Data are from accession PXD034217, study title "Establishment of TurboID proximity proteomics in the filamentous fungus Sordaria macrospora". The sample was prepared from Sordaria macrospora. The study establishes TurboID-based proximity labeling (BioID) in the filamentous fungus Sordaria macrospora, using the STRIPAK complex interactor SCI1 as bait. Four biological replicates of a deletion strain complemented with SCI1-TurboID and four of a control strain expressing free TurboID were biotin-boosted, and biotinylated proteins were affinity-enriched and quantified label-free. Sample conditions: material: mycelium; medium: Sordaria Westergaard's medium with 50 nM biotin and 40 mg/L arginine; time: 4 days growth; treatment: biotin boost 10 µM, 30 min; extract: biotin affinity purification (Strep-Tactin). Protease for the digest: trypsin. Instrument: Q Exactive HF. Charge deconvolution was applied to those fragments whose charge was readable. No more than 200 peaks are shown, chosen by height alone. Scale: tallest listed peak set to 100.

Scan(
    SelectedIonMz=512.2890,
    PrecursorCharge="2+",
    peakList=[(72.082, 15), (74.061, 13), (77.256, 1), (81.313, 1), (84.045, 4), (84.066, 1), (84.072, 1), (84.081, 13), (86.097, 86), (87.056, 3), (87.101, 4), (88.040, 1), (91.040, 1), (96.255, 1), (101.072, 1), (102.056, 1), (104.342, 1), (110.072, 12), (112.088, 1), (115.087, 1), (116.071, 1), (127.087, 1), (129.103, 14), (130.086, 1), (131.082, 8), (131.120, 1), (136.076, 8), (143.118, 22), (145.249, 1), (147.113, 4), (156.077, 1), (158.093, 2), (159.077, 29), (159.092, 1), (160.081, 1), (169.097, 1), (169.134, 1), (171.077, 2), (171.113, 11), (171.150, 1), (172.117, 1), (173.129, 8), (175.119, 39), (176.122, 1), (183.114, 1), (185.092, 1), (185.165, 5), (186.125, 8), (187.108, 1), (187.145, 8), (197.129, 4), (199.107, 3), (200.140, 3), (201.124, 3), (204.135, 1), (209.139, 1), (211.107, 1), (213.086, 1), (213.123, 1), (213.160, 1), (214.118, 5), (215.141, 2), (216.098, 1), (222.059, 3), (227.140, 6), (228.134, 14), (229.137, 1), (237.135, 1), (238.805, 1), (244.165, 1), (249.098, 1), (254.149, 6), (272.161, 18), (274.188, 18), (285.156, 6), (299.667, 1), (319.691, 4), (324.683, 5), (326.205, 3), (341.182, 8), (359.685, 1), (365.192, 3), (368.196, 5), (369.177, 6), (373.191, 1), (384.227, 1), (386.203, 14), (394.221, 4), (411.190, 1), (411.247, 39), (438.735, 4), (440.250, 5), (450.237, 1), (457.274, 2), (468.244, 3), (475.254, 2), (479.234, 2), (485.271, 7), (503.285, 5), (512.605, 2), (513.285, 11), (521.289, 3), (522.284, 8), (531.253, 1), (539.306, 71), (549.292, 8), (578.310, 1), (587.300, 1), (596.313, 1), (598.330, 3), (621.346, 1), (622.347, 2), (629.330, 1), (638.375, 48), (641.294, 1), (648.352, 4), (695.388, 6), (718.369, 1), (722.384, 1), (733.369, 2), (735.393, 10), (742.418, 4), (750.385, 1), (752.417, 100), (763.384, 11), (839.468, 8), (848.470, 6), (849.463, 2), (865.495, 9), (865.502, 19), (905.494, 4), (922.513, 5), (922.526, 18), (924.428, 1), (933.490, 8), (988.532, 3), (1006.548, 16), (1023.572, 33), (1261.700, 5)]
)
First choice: SPRPSLNPR (uncertain, 45%)
Observed mass: 1022.563 Da
Peak identities:
y1: 175.12
y7: 839.47
b2: 185.09
b6: 638.38
b6++: 319.69
b7: 752.42
b8: 849.46
y1-NH3: 158.09
y5-NH3++: 285.16
y7-H2O++: 411.25
b6-NH3: 621.35
b7-NH3: 735.39
b7-NH3++: 368.20
p-H2O++: 503.29
p: 1023.57
imm(L/I): 86.10
imm(N): 87.06
imm(R-NH3): 112.09
imm(L/I) 13C: 87.10
y1 13C: 176.12